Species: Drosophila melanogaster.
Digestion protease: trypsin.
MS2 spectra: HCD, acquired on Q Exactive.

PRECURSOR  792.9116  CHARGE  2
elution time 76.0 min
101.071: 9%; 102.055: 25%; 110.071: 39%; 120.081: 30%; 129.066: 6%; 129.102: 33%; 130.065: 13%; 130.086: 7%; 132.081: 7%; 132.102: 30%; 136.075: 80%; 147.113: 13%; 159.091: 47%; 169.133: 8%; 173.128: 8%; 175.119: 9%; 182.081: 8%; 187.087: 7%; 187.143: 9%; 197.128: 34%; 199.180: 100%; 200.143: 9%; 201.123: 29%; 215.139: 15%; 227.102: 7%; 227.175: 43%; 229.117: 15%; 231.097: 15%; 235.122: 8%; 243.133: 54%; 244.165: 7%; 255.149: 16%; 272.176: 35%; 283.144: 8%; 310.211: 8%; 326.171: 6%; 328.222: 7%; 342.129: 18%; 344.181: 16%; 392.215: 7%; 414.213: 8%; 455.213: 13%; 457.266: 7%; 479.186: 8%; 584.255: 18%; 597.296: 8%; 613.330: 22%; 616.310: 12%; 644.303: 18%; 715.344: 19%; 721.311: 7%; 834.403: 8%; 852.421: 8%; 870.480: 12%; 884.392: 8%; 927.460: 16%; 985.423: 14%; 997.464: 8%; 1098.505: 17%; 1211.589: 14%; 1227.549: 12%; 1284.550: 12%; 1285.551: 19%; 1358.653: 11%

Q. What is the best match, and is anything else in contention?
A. LLTELYHPEDLEI [99%]

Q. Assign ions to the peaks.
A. 199.180 = a2, 136.075 = Imm-Y, 243.133 = y2-H2O, 227.175 = b2, 110.071 = Imm-H, 132.102 = y1, 102.055 = Imm-E, 715.344 = y6, 342.129 = internal-PED, 584.255 = internal-PEDLE, 344.181 = internal-LTE, 1211.589 = b10, 455.213 = internal-PEDL, 870.480 = b7, 1358.653 = y11, 310.211 = b3-H2O, 834.403 = y7-H2O, 479.186 = internal-HPED, 597.296 = b10-H2O(2+), 852.421 = y7, 414.213 = internal-LYH, 997.464 = y8-H2O, 457.266 = b4, 328.222 = b3, 326.171 = internal-LTE-H2O

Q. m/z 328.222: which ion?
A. m/z 328.222 is b3: the first 3 residues (LLT), charge 1+.

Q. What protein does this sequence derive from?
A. Translation initiation factor eIF2B subunit beta (eIF2Bbeta, O76863), residues 340 to 352.

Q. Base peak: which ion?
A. It is a2 at m/z 199.180: the first 2 residues (LL), charge 1+, minus CO.

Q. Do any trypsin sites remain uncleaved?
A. No missed sites.